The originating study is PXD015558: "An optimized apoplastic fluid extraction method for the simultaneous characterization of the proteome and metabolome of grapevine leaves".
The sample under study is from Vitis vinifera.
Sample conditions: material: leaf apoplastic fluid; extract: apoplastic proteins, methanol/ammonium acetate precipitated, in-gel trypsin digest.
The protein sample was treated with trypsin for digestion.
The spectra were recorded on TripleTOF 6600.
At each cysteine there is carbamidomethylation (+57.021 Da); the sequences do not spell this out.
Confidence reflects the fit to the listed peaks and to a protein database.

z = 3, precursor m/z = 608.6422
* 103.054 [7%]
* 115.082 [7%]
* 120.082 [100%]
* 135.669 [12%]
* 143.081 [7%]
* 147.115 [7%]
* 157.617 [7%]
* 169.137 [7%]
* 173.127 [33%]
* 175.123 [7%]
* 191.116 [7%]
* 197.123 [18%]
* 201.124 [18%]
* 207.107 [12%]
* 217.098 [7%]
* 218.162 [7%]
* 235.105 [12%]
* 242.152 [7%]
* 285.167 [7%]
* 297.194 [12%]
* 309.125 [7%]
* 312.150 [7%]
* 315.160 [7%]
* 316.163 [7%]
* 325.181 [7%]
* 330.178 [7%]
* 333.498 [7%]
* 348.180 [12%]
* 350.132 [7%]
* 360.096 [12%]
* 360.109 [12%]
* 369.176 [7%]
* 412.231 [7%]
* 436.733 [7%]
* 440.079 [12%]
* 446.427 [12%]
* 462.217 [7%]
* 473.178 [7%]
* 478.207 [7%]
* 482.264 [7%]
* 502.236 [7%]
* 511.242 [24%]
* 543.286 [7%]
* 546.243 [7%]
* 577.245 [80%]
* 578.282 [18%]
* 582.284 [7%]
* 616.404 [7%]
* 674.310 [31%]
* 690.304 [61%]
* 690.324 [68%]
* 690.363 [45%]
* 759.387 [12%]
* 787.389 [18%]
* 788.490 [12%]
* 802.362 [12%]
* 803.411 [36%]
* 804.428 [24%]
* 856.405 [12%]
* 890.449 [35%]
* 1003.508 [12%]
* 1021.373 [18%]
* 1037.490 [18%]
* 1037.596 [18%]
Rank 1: AGPVDAYLFSLIDEDAK
Posterior probability: 99%
Also possible: n/a
Modified residues: none | Theoretical neutral mass: 1822.8989 Da | Matched intensity: 56% | Backbone bonds with an ion: 10 of 16 | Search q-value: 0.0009 | From protein: glucan endo-1,3-beta-D-glucosidase (VIT_09s0070g00310, D7U881) | Protein's organism: Vitis vinifera
Ions assigned: 120.082 -> Imm-F; 147.115 -> y1; 197.123 -> PV internal; 201.124 -> y2-NH3; 207.107 -> AY-CO internal; 235.105 -> AY internal; 297.194 -> a4; 312.150 -> PVD internal; 315.160 -> y3-H2O; 325.181 -> b4; 350.132 -> DAY internal; 360.096 -> DED internal; 369.176 -> GPVD internal; 436.733 -> y8-H2O++; 462.217 -> y4; 473.178 -> IDED internal; 511.242 -> b6; 577.245 -> y5; 674.310 -> b7; 690.324 -> y6; 787.389 -> b8; 803.411 -> y7; 804.428 -> y7 iso1; 890.449 -> y8; 1003.508 -> b10-H2O; 1037.490 -> y9